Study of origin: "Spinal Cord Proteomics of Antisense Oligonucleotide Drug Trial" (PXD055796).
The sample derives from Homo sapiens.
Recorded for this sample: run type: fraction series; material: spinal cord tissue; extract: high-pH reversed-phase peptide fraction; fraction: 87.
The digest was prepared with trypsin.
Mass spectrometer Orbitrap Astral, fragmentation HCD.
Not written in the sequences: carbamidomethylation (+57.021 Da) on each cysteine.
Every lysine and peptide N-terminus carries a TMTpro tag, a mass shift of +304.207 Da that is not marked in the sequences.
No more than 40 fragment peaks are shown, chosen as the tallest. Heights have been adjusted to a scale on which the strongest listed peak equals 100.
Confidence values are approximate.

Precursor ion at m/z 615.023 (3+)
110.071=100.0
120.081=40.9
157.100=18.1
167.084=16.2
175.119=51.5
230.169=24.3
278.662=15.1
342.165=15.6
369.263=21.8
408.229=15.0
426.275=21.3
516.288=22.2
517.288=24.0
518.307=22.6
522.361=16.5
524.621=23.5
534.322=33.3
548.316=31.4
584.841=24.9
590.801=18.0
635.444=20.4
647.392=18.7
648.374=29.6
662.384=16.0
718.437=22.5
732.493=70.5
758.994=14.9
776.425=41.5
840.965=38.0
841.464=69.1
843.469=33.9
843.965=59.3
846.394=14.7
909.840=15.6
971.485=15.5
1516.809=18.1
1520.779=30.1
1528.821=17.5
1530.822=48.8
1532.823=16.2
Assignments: 175.12: y1, 534.32: b4++, 548.32: y4, 647.39: y5, 648.37: b6++, 662.38: y8++, 776.43: y6
Assignment: TNKDEVPYLR (secure)
Modified residues: only the fixed ones
Elemental formula: C70[13C]14H137N17[15N]4O24
Intensity explained: 19%
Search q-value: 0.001
Protein's organism: Homo sapiens
Observed mass: 1842.047 Da
Peptide ends: one end was not made by the enzyme